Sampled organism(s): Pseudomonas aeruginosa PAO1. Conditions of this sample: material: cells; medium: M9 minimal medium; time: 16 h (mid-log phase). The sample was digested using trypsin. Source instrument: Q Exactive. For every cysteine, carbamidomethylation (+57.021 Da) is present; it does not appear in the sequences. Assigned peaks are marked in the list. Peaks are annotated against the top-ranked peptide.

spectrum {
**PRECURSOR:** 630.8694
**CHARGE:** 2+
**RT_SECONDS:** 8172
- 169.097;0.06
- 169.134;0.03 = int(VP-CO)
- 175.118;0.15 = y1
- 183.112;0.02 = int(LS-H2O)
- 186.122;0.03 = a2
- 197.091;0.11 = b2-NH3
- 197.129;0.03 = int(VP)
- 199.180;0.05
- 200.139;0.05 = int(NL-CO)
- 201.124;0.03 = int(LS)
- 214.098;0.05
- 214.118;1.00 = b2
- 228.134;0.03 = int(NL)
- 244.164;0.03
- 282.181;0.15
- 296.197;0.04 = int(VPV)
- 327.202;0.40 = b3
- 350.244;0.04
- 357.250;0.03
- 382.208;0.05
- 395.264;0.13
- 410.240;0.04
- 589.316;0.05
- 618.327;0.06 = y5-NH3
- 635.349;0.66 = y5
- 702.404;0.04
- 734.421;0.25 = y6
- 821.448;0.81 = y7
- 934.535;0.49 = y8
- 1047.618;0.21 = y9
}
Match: VNLLSVPVTYR
Est. probability: 99%
Modified residues: none; Elemental formula: C58H97N15O16; Theoretical neutral mass: 1259.7238 Da; Precursor error: +0.4 ppm; Share of listed intensity explained: 86%; Cleavages seen: 6 of 10; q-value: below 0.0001